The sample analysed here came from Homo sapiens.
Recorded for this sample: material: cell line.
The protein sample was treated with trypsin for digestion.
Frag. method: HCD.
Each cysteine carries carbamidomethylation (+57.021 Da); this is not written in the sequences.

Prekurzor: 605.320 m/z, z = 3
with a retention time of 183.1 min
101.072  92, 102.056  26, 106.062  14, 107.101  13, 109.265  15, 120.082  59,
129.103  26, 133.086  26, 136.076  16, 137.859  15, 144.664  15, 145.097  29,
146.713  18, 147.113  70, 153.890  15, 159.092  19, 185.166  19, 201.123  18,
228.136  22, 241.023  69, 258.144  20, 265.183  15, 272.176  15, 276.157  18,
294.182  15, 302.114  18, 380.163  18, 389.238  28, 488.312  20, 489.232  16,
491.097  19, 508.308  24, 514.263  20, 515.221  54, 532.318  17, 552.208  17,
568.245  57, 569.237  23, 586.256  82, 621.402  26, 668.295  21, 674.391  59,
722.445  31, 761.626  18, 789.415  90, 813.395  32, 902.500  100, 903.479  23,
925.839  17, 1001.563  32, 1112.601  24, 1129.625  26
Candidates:
1. TANNNAVQVIDWVLEK (prob. 99%)
Formula: C80H128N22O26
Backbone bonds with an ion: 11 of 15
Protein match: Mdm2-binding protein (MTBP, Q96DY7)
Protein positions: 885-900
Precursor neutral mass: 1812.938 Da
Stretches of unproven order: T1-N5
Annotation: 101.072: immonium Q, 102.056: immonium E, 129.103: y1-H2O+, 145.097: a2+, 147.113: y1+, 159.092: immonium W, 228.136: internal-VQ, 258.144: y2-H2O+, 276.157: y2+, 302.114: internal-DW, 389.238: y3+, 488.312: y4+, 514.263: internal-VIDW, 515.221: b5+, 568.245: b6-H2O+, 569.237: b6-NH3+, 586.256: b6+, 668.295: b7-NH3+, 674.391: y5+, 789.415: y6+, 813.395: b8+, 902.500: y7+, 1001.563: y8+, 1112.601: y9-NH3+, 1129.625: y9+